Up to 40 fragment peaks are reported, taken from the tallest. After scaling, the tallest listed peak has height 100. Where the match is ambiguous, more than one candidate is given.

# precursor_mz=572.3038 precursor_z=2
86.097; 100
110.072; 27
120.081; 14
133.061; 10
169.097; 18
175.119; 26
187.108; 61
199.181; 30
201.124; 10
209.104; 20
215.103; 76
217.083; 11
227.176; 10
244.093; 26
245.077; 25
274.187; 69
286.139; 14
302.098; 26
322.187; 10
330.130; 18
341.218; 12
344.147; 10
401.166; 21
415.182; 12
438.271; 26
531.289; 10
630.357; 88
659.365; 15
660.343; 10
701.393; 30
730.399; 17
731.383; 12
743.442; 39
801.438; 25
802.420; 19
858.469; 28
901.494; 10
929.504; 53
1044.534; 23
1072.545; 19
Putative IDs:
  VDADLGALDVR	99%
Mods: none
Calculated monoisotopic mass: 1142.5932 Da
Order not shown by the fragments: G6-D9
What each peak is:
m/z 86.097: Imm-L/I
m/z 175.119: y1
m/z 187.108: a2
m/z 215.103: b2
m/z 274.187: y2
m/z 286.139: b3
m/z 302.098: int. DAD
m/z 401.166: b4
m/z 415.182: int. DADL
m/z 630.357: y6
m/z 743.442: y7
m/z 858.469: y8
m/z 929.504: y9
m/z 1044.534: y10

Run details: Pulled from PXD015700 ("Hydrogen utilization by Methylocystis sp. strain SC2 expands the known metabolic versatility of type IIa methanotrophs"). organism=Methylocystis hydrogenophila. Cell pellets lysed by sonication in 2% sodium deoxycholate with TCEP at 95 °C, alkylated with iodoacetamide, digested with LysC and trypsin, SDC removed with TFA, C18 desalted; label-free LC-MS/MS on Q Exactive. Experimental condition: strain: SC2; material: cells. Proteolytic enzyme: trypsin. The instrument in this experiment was Q Exactive.